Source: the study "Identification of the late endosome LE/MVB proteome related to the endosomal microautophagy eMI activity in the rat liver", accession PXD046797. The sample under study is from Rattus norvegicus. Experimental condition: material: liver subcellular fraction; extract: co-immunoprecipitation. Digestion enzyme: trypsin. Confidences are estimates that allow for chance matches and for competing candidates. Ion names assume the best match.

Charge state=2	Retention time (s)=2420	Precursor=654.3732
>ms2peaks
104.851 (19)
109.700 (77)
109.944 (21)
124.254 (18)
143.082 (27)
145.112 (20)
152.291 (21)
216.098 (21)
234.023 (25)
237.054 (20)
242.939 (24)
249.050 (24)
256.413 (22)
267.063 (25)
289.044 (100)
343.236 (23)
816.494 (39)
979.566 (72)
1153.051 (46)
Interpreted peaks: 816.494 (y7); 979.566 (y8 +Y); 216.098 (b2 +NT)
Best match: NTLYLQLSSLR
P(correct): 90%
Molecular formula: C58H98N16O18 | Mass error: +5.6 ppm | Share of listed intensity explained: 20% | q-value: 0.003